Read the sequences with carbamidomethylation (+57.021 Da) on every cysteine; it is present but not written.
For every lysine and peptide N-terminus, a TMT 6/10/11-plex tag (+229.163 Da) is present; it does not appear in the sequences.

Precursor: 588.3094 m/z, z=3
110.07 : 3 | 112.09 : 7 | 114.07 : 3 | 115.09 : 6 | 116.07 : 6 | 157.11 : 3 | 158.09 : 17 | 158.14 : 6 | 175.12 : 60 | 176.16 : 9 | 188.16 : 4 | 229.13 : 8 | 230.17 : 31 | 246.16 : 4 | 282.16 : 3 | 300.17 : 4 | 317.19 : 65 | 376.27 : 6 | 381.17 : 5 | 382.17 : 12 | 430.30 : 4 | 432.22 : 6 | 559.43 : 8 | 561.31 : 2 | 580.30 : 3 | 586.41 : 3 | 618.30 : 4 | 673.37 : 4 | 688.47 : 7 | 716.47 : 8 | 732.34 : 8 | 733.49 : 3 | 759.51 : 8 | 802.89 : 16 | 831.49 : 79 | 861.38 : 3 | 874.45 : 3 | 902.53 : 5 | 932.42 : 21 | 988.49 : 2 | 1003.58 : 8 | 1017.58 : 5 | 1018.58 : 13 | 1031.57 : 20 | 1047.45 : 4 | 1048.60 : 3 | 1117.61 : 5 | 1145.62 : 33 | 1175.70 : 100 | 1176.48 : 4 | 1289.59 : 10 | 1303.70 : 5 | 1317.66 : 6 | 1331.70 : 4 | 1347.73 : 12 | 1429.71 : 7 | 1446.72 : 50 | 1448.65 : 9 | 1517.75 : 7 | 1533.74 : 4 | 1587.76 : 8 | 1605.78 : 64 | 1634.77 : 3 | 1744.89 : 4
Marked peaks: 175.12 [y1]; 246.16 [y2]; 317.19 [y3]; 432.22 [y4]; 618.30 [y5]; 732.34 [y6]; 861.38 [y7]; 932.42 [y8]; 1047.45 [y9]; 1176.48 [y10]; 716.47 [b2]; 831.49 [b3]; 902.53 [b4]; 1031.57 [b5]; 1145.62 [b6]; 1331.70 [b7]; 1446.72 [b8]; 1517.75 [b9]; 157.11 [y1-18]; 158.09 [y1-17]; 229.13 [y2-17]; 300.17 [y3-17]; 1429.71 [b8-17]; 559.43 [a1]; 688.47 [a2]; 1003.58 [a5]; 1303.70 [a7]; 112.09 [Imm-R-17]; 230.17 [cleaved tag]
Call: KEDAENWDAAR, firm
Modified residues: only the fixed ones
Precursor error: +0.7 ppm
Backbone bonds with an ion: 10 of 10
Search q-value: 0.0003
Protein match: SEC7 domain-containing protein (NEMVEDRAFT_v1g102625, A7S350)
Protein positions: 1630-1640
Species: Nematostella vectensis

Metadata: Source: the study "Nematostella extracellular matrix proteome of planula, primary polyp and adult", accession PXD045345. Species sampled: Nematostella vectensis. Sample details: material: decellularized mesoglea (extracellular matrix). The peptides come from proteins digested with trypsin. The measurements were made on Q Exactive.